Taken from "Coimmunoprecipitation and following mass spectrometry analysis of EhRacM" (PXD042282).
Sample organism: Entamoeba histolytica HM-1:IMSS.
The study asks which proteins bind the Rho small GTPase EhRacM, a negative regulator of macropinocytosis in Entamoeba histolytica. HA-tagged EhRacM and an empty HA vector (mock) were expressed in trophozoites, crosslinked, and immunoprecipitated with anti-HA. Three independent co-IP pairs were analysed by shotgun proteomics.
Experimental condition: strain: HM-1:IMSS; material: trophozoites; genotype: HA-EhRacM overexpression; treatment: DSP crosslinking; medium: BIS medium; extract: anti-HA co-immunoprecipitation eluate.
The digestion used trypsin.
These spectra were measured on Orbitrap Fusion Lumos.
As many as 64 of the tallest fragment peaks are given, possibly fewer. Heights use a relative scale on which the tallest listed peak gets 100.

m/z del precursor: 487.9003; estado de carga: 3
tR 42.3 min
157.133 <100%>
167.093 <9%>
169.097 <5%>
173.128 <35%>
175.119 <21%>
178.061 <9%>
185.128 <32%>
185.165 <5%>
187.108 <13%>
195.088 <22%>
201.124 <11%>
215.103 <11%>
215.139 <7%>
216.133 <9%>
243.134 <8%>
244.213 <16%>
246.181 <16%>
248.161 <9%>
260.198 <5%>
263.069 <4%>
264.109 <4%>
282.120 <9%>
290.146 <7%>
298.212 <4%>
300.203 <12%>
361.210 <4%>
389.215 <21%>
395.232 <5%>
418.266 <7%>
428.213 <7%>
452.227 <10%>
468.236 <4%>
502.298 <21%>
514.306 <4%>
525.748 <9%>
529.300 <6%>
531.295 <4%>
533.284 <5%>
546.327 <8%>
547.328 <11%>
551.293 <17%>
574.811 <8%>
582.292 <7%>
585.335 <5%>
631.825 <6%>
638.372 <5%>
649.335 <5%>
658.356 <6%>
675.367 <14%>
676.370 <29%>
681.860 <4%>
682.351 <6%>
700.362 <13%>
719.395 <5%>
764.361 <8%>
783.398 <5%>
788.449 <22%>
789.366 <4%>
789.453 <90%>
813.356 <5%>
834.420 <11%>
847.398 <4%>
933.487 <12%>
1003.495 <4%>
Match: GHSIGVM(ox)DM(ox)LVDR 99%
Elemental formula: C59H100N18O21S2; Error: +2.7 ppm; Intensity explained: 24%; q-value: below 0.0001; Precursor neutral mass: 1460.679 Da
Fragment matches:
157.133 <100%> [none]
167.093 <9%> [a(2)]
169.097 <5%> [none]
173.128 <35%> [none]
175.119 <21%> [y(1)]
178.061 <9%> [none]
185.128 <32%> [none]
185.165 <5%> [none]
187.108 <13%> [none]
195.088 <22%> [b(2)]
201.124 <11%> [none]
215.103 <11%> [none]
215.139 <7%> [none]
216.133 <9%> [none]
243.134 <8%> [none]
244.213 <16%> [none]
246.181 <16%> [none]
248.161 <9%> [none]
260.198 <5%> [none]
263.069 <4%> [none]
264.109 <4%> [b(3)-H2O]
282.120 <9%> [b(3)]
290.146 <7%> [y(2)]
298.212 <4%> [none]
300.203 <12%> [none]
361.210 <4%> [none]
389.215 <21%> [y(3)]
395.232 <5%> [none]
418.266 <7%> [none]
428.213 <7%> [none]
452.227 <10%> [b(5)]
468.236 <4%> [none]
502.298 <21%> [y(4)]
514.306 <4%> [none]
525.748 <9%> [none]
529.300 <6%> [none]
531.295 <4%> [none]
533.284 <5%> [b(6)-H2O]
546.327 <8%> [none]
547.328 <11%> [none]
551.293 <17%> [b(6)]
574.811 <8%> [none]
582.292 <7%> [none]
585.335 <5%> [y(5)-CH4SO]
631.825 <6%> [none]
638.372 <5%> [none]
649.335 <5%> [y(5)]
658.356 <6%> [none]
675.367 <14%> [none]
676.370 <29%> [none]
681.860 <4%> [none]
682.351 <6%> [none]
700.362 <13%> [y(6)-CH4SO]
719.395 <5%> [none]
764.361 <8%> [y(6)]
783.398 <5%> [none]
788.449 <22%> [none]
789.366 <4%> [none]
789.453 <90%> [none]
813.356 <5%> [b(8)]
834.420 <11%> [none]
847.398 <4%> [y(7)-CH4SO]
933.487 <12%> [none]
1003.495 <4%> [y(9)-CH4SO]
Probably mixed in: AILEQGITK, 2+, precursor 486.79. Ions: b(2) 185.128, y(2) 248.161, b(3) 298.212, y(4) 418.266, y(5) 546.327, y(6) 675.367, y(7) 788.449